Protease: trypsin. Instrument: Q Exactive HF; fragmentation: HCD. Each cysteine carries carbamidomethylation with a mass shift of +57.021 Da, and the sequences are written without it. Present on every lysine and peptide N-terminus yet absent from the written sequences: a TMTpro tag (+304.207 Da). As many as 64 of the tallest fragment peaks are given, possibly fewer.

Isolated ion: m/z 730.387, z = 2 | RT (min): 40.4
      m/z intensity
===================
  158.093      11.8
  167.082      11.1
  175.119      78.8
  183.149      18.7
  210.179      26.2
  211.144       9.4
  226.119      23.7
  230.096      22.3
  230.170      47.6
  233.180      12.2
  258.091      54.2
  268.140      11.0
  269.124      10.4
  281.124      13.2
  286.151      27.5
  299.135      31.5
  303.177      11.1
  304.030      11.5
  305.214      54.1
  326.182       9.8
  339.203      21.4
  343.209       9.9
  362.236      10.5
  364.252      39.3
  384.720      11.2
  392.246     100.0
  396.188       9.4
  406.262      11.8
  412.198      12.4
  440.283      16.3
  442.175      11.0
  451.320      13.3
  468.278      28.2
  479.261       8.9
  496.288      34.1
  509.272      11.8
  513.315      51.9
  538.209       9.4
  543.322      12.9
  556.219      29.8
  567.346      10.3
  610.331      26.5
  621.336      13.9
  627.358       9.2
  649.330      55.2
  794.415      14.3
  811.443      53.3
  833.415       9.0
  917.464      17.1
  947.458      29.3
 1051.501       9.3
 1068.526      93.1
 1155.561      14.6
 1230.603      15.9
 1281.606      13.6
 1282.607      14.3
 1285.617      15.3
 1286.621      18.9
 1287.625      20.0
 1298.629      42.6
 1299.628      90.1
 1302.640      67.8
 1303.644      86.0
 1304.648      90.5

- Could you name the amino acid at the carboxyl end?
  R = arginine.

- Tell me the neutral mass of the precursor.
  Neutral mass = 2 × (m/z − 1.00728) = 1458.759 Da.

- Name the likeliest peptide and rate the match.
  SPCPSNPIQR [very high]

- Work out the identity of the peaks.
  175.12: y1 | 303.18: y2 | 513.32: y4 | 627.36: y5 | 811.44: y7 | 1068.53: y9 | 392.25: b1 | 649.33: b3 | 833.42: b5 | 947.46: b6 | 158.09: y1-NH3 | 286.15: y2-NH3 | 496.29: y4-NH3 | 610.33: y5-NH3 | 794.42: y7-NH3 | 1051.50: y9-NH3 | 364.25: a1 | 621.34: a3 | 281.12: int PSN-H2O | 299.14: int PSN | 339.20: int PIQ | 396.19: int PSNP | 442.18: int PCPS | 509.27: int PSNPI | 556.22: int PCPSN | 305.21: whole tag

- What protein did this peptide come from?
  Hydroxyacid-oxoacid transhydrogenase, mitochondrial (Adhfe1, Q4QQW3), residues 260 to 269.